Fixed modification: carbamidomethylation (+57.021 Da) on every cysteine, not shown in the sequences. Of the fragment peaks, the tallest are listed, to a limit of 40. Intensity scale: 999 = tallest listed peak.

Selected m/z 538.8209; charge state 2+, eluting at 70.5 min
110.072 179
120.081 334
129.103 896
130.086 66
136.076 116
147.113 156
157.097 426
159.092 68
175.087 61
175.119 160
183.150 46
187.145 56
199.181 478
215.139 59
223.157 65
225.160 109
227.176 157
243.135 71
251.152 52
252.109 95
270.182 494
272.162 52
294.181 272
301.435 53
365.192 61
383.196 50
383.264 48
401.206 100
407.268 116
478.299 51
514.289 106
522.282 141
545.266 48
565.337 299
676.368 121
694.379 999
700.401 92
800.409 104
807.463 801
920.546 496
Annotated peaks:
147.113,y1+
294.181,y2+
407.268,y3+
478.299,y4+
565.337,y5+
694.379,y6+
807.463,y7+
920.546,y8+
157.097,b2+
270.182,b3+
383.264,b4+
130.086,y1-NH3+
676.368,y6-H2O+
129.103,a2+
199.181,int LL-CO
215.139,int LE-CO
227.176,int LL
243.135,int LE
272.162,int SAL
401.206,int LESA
120.081,imm. F
Assignment: GVLLESALFK (confidence 99%)
PTMs: none
Calculated monoisotopic mass: 1075.6277 Da
Backbone bonds with an ion: 8 of 9
Source protein: Canalicular multispecific organic anion transporter 1 (abcc2, F1DB26)
Residues: 339-348
Measured neutral mass: 1075.627 Da
Order not shown by the fragments: G1-V2

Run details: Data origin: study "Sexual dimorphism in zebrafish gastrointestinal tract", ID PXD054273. The sample originates from Danio rerio. Experimental condition: material: gastrointestinal tract. Protein digestion was performed with trypsin. The instrument in this experiment was Q Exactive HF; ions were fragmented by HCD.